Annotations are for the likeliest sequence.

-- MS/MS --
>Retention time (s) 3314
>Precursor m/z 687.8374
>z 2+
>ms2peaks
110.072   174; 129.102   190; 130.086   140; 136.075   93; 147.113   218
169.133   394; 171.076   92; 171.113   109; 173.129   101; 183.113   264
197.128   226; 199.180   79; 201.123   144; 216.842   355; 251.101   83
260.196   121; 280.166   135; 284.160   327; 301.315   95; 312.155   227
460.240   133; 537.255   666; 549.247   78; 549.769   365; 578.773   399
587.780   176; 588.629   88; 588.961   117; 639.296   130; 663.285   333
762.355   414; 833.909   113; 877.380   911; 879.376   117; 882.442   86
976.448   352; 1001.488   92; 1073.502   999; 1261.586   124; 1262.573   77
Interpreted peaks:
- y4, 549.247
- y5 +N, 663.285
- y6 +V, 762.355
- y7 +D, 877.380
- y8 +V, 976.448
- y9 +P, 1073.502
- y9(2+), 537.255
- y10(2+) +T, 587.780
- y11 +S, 1261.586
- b2 +IS, 201.123
- y10-18(2+), 578.773
- b2-18, 183.113
- b3-18, 284.160
- a2, 173.129
- PV-28 internal, 169.133
- PV internal, 197.128
- PVD internal, 312.155
Interpretation: ISTPVDVNNREM - firm, 99%
Chemical formula: C56H95N17O21S; Share of listed intensity explained: 66%; Cleavages seen: 8 of 11; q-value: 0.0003; Protein: T-complex protein 1 subunit gamma (Cct3, P80318); Position in protein: 140-151; Cleavage: one end was not made by the enzyme; Stretches of unproven order: N9-M12

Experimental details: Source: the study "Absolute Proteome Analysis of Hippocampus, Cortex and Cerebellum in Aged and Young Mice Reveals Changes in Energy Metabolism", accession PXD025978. Organism: Mus musculus. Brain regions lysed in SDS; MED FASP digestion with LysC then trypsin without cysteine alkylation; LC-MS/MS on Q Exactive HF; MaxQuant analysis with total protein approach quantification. The protease here was trypsin. Acquired on Q Exactive HF with HCD.